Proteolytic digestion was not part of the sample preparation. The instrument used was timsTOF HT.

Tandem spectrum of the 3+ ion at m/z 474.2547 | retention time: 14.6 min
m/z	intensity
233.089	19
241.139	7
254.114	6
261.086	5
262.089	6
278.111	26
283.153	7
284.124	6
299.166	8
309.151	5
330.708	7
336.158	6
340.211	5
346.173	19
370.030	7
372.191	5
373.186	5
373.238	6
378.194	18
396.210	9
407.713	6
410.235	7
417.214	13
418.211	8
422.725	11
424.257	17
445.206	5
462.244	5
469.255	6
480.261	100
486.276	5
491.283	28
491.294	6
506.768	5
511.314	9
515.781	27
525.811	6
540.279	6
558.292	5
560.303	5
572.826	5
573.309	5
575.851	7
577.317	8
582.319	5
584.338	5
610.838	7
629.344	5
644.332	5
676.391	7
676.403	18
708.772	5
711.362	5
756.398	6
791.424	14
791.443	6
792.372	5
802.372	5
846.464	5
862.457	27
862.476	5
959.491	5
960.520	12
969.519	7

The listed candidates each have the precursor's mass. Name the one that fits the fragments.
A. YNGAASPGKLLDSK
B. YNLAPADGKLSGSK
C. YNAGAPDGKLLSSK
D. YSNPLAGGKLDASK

B. Series b and y, matched ions: 3 for A, 11 for B, 2 for C and 2 for D.

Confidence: 99%
Matched peaks: y4 378.194, y5 +L 491.283, y7 +GK 676.403, y8 +D 791.424, y8++ 396.210, y9 +A 862.457, y10++ +P 480.261, y11++ +A 515.781, y13++ +NL 629.344, b2 +YN 278.111, b8 802.372, y9-H2O++ 422.725, y11-H2O++ 506.768, b2-NH3 261.086, b3-H2O 373.186, b4-NH3 445.206, int. PAD 284.124